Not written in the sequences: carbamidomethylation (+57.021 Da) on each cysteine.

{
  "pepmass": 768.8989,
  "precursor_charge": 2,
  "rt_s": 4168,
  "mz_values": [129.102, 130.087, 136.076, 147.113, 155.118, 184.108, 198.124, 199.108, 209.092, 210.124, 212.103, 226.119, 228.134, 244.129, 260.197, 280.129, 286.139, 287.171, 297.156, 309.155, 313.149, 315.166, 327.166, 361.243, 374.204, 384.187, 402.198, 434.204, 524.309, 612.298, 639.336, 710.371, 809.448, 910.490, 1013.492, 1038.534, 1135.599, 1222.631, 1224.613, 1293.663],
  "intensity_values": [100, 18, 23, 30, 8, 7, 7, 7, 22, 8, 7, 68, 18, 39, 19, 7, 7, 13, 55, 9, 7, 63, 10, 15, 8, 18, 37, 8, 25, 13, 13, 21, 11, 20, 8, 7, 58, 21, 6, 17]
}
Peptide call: DKASPQTVADYTLK
Assignment confidence: 99%
Modified residues: none
Elemental formula: C67H109N17O24
Theoretical neutral mass: 1535.7831 Da
Error: +0.1 ppm
Share of listed intensity explained: 87%
Backbone bonds with an ion: 11 of 13
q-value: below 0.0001
Residues the ladder does not order: D1-K2, P5-Q6
Assigned peaks:
129.102: y1-H2O
226.119: b2-H2O
315.166: b3
1135.599: y10
297.156: b3-H2O
244.129: b2
402.198: b4
147.113: y1
524.309: y4
136.076: Imm-Y
710.371: y6
1222.631: y11
910.490: y8
260.197: y2
130.087: y1-NH3
384.187: b4-H2O
1293.663: y12
361.243: y3
287.171: a3
639.336: y5
612.298: int(PQTVAD)
809.448: y7
327.166: int(PQT)
309.155: int(PQT-H2O)
374.204: a4
1013.492: b10
286.139: int(VAD)
313.149: int(SPQ)

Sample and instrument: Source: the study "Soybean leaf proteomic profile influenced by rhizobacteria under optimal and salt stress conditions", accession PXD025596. Biological source: Glycine max. Sample details: material: leaf; setting: growth chamber, vermiculite; time: 28 days after planting. Proteolytic enzyme: trypsin. Note that the instrument was Q Exactive HF.